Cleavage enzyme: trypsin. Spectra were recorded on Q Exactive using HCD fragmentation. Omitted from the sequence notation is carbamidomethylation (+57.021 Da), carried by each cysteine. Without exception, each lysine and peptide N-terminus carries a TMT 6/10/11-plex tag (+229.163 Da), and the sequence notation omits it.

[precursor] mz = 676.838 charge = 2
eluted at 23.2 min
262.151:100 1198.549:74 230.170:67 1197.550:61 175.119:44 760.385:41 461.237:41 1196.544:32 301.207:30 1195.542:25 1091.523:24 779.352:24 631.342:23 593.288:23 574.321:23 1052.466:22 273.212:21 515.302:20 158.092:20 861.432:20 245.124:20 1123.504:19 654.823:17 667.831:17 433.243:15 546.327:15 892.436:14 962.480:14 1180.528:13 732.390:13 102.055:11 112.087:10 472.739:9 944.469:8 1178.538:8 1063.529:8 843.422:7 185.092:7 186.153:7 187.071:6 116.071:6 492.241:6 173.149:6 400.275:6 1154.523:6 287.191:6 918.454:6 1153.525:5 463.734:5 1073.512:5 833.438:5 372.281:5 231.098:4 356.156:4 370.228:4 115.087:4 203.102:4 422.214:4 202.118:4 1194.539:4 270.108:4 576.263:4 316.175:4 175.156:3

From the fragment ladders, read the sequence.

With m/z 676.838 and charge 2+, the precursor has a neutral mass of 1351.661 Da.

The y-ion series, read from the C-terminus, with a start of 19.018 (water plus a proton):
y1 175.119: +156.101 = R
y2 262.151: +87.032 = S
y4 492.241: +230.090 = a gap that fits E + T, or M + V (order open)
y5 593.288: +101.047 = T
y? 779.352: +186.064 = a gap that fits W, or A + D, or E + G (order open)
y? 892.436: +113.084 = L/I
y? 1052.466: +160.030 = C(+57.02)
Subtracting the last y ion from MH+: 300.20 = A with the terminal +229.16

The b ions, taken from the N-terminus, build up from a proton (1.007):
b1 301.207: +300.200 = A with the terminal +229.16
b2 461.237: +160.030 = C(+57.02)
b3 574.321: +113.084 = L/I
b4 631.342: +57.021 = G
b5 760.385: +129.043 = E
b6 861.432: +101.047 = T
b7 962.480: +101.048 = T
b8 1091.523: +129.043 = E
The last b ion falls 243.14 short of MH+ minus water, which corresponds to a gap that fits R + S (order open)

We match the spectrum to ACIGETTESR, calculated mass 1351.660 Da. The ladders do not distinguish L from I.

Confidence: firm, 99%
Peak assignments: 102.06 -> immonium E; 112.09 -> immonium R-NH3; 158.09 -> y1-NH3; 175.12 -> y1; 185.09 -> int(TT-H2O); 187.07 -> int(GE); 203.10 -> int(TT); 230.17 -> tag ion; 231.10 -> int(ET); 245.12 -> y2-NH3; 262.15 -> y2; 273.21 -> a1; 301.21 -> b1; 433.24 -> a2; 461.24 -> b2; 492.24 -> y4; 546.33 -> a3; 574.32 -> b3; 576.26 -> y5-NH3; 593.29 -> y5; 631.34 -> b4; 667.83 -> precursor-H2O^2; 732.39 -> a5; 760.39 -> b5; 779.35 -> y7; 833.44 -> a6; 843.42 -> b6-H2O; 861.43 -> b6; 892.44 -> y8; 944.47 -> b7-H2O; 962.48 -> b7; 1052.47 -> y9; 1063.53 -> a8; 1073.51 -> b8-H2O; 1091.52 -> b8